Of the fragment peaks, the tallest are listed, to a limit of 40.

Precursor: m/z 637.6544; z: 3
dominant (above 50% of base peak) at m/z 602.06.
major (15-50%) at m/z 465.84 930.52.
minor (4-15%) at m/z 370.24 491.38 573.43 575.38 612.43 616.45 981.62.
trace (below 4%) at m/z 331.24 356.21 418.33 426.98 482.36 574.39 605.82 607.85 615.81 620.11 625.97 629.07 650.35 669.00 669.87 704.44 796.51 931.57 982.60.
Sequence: (tmt)-TPPSPSGQPEEPGM(ox)VR
Match confidence: 90%
Chemical formula: C78[13C]4H132N21[15N]O28S
Calculated mass: 1909.9407 Da
Bond coverage: 6 of 15
Protein match: SH3KBP1-binding protein 1 (SHKBP1, Q8TBC3)
Taxon: Homo sapiens
Neutral mass: 1909.941 Da
Annotated peaks: 602.06 is y11++; 465.84 is y8++; 930.52 is y8+; 981.62 is b8+; 612.43 is b4+; 575.38 is y5+; 491.38 is b8++; 482.36 is b8-H2O++; 669.00 is b11++; 650.35 is y12++; 704.44 is y6+; 931.57 is y8+ isotope; 796.51 is b6+; 982.60 is b8+ isotope

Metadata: Derived from Homo sapiens. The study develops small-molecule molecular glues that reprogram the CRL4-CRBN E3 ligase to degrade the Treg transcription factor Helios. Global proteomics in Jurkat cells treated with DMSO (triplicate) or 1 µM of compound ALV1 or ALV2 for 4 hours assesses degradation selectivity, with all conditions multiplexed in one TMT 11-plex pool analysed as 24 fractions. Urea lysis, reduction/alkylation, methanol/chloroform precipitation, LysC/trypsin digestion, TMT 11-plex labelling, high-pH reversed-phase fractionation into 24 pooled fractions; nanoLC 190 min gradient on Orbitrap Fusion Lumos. Experimental condition: run type: fraction series; strain: Jurkat; material: cells; health: T-cell acute lymphoblastic leukemia cell line; time: 4 hours; tmt channels: vehicle (DMSO) x3, ALV1 1 µM, ALV2 1 µM; fraction: 12. Protease used: trypsin. Fragment spectra were generated by CID and measured on Orbitrap Fusion Lumos. Fragment m/z values are accurate only to about 0.5.